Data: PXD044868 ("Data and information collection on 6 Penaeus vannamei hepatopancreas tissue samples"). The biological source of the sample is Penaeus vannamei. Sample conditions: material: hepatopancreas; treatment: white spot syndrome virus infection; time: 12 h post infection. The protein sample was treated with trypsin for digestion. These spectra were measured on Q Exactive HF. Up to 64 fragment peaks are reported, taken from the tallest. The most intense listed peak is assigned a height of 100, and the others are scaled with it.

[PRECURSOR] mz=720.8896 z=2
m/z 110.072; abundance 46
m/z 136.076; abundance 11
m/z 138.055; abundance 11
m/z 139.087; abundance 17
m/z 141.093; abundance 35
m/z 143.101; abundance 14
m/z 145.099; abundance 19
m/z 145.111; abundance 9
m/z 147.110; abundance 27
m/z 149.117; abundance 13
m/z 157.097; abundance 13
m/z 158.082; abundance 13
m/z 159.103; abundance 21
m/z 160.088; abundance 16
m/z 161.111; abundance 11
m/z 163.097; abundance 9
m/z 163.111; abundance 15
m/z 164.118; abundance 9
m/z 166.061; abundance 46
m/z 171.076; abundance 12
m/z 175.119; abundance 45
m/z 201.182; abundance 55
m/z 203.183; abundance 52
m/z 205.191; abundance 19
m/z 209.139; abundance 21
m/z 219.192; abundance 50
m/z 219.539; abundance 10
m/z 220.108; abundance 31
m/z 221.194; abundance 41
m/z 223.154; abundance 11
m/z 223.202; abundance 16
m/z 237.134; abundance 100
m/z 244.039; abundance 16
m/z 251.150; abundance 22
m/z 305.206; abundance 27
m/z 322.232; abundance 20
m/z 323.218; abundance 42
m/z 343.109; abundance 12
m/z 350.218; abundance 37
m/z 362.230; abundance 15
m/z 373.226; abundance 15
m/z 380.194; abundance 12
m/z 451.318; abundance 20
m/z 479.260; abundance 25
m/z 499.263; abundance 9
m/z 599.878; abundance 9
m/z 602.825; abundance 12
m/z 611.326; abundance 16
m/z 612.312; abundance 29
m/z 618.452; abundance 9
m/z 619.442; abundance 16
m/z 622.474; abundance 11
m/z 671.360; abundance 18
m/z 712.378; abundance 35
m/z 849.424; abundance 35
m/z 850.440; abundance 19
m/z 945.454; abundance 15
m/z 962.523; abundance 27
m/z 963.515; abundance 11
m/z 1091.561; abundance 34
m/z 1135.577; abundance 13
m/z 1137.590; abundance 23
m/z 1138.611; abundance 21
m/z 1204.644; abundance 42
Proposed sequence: VHLEIHTHVAER 0.99
Mass error: +0.9 ppm
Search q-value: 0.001
Protein: Beta-1,3-glucan-binding protein (P81182)
Species: Penaeus vannamei
Observed mass: 1439.765 Da
Explained peaks: immonium H at 110.072, y1 at 175.119, a2 at 209.139, b2 at 237.134, b3 at 350.218, internal-HLE at 380.194, b4 at 479.260, y10++ at 602.825, y5 at 611.326, y11++ at 671.360, y6 at 712.378, y7 at 849.424, y8 at 962.523, y9 at 1091.561, y10 at 1204.644